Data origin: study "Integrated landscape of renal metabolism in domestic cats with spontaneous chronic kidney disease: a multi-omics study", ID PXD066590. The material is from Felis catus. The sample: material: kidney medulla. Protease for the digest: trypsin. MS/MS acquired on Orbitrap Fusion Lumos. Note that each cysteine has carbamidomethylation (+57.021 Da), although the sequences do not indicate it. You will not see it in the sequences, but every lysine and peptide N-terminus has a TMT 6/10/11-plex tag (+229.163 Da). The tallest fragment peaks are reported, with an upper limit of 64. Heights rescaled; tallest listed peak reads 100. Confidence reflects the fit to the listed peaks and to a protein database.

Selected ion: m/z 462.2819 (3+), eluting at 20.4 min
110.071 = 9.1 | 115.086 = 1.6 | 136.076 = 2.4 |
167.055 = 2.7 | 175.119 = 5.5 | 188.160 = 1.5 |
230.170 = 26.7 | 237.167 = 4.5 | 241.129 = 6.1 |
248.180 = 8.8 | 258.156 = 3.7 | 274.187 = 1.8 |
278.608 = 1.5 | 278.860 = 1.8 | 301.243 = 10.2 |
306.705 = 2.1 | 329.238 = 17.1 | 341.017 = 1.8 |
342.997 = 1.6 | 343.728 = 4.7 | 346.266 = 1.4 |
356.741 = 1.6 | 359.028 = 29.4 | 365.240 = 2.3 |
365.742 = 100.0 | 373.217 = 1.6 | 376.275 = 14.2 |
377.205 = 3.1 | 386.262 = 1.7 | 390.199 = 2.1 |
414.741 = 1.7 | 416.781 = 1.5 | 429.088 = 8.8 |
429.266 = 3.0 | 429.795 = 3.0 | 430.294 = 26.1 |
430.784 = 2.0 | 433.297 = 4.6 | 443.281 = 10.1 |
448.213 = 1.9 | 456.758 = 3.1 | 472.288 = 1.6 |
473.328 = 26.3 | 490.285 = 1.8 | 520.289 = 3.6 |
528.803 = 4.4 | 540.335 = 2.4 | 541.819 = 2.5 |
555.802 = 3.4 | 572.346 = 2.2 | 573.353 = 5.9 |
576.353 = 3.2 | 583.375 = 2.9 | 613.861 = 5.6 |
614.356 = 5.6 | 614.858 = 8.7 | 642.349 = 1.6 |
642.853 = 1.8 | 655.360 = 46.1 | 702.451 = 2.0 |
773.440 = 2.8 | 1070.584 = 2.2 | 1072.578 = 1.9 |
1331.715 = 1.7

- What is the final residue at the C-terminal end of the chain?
  Residue: lysine (K).

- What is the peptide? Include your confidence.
  VNPDTRPK
ID confidence: 0.99
Competing matches: none

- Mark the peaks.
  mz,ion
230.170,cleaved tag
237.167,y2++
258.156,internal-TR
301.243,a1+
306.705,y3-NH3++
329.238,b1+
356.741,y4-H2O++
365.742,y4++
376.275,y1+
414.741,y5-NH3++
443.281,b2+
456.758,b6++
473.328,y2+
520.289,y7-NH3++
528.803,y7++
540.335,b3+
655.360,b4+

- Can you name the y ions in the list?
  y1, y2, y4 and y7.

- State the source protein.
  SURF1-like protein (SURF1, A0ABI7VTM7), residues 235 to 242.

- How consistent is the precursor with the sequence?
  Against the calculated m/z of 462.2819, the error is -0.1 ppm.